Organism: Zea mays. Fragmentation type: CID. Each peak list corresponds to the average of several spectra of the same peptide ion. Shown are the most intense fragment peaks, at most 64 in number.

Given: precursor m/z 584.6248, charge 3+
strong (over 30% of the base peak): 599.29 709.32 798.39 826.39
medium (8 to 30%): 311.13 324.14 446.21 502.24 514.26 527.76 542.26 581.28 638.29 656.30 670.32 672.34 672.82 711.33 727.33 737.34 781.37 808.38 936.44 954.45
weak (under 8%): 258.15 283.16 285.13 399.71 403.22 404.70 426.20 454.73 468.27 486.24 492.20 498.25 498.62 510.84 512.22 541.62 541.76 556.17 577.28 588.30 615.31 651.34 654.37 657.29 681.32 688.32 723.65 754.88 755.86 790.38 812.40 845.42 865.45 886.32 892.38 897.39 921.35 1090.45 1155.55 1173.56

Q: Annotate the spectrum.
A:
502.24 → y_4
599.29 → y_5
670.32 → y_6
798.39 → y_7
656.30 → b_5
727.33 → b_6
826.39 → b_7
954.45 → b_8
541.76 → b_9^2
581.28 → y_5-18
781.37 → y_7-17
672.82 → y_12-18^2
638.29 → b_5-18
709.32 → b_6-18
808.38 → b_7-18
404.70 → b_7-18^2
936.44 → b_8-18
285.13 → int(FH)

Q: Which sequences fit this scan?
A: ELFHEAVQQAPPEEK (99%)

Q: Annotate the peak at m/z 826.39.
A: What appears at m/z 826.39 is b_7, namely the first 7 residues (ELFHEAV), charge 1+.

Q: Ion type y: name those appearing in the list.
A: y4, y5, y6 and y7.